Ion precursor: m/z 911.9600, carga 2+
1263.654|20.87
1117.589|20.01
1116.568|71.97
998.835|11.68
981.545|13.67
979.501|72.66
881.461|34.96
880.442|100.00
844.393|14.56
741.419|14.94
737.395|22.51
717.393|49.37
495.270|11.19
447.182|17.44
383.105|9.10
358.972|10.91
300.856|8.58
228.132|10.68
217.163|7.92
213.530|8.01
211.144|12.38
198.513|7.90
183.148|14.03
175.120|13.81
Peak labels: {"175.120": "y1", "717.393": "y7", "880.442": "y8", "979.501": "y9", "1116.568": "y10", "1263.654": "y11", "737.395": "y13^2+", "447.182": "b4", "844.393": "b7", "183.148": "PI-28 internal", "211.144": "PI internal", "495.270": "PIFH internal"}
Assignment: DSFPIFHVYPSSSLAR (confident)
Calculated monoisotopic mass: 1821.9050 Da
Error: +0.3 ppm
Share of listed intensity explained: 73%
Backbone bonds with an ion: 8 of 15
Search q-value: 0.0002
Protein: Protein SDS24 (SDS24, P38314)
Organism: Saccharomyces cerevisiae
Measured neutral mass: 1821.905 Da

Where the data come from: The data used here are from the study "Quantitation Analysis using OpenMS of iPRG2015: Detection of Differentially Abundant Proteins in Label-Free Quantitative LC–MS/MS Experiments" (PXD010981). Taxon: Saccharomyces cerevisiae. Cleavage enzyme: trypsin. Instrument = Q Exactive; fragmentation = HCD.